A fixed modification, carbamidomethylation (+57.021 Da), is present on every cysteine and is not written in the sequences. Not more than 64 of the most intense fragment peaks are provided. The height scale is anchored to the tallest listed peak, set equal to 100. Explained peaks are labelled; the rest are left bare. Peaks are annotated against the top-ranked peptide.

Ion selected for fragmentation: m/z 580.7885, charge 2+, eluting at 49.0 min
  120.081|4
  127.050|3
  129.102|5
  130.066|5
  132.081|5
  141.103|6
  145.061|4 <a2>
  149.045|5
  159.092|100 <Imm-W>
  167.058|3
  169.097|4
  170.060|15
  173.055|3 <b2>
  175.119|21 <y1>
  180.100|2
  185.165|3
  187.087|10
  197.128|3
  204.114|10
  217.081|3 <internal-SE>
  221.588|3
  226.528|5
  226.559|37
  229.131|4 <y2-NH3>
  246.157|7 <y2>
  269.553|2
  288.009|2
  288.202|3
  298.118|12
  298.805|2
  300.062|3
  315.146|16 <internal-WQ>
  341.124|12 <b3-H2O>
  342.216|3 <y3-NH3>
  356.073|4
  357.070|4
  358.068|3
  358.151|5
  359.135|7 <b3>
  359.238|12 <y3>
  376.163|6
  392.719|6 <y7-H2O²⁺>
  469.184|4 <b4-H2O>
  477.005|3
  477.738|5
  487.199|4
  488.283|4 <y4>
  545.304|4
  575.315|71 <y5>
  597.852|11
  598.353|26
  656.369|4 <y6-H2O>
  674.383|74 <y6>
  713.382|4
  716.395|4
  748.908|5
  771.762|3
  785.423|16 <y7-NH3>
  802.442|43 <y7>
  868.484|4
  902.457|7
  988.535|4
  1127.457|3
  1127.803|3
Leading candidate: GDWQVSEIAR
Estimated confidence: 99%
Modifications: none
Molecular formula: C50H77N15O17
Monoisotopic mass: 1159.5622 Da
Precursor mass error: +0.2 ppm
Share of listed intensity explained: 61%
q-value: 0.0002
Measured neutral mass: 1159.562 Da

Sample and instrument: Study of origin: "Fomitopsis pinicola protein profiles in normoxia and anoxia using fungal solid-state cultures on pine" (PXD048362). Origin (species): Fomitopsis pinicola. The peptides come from proteins digested with trypsin. Acquisition instrument: Orbitrap Exploris 480.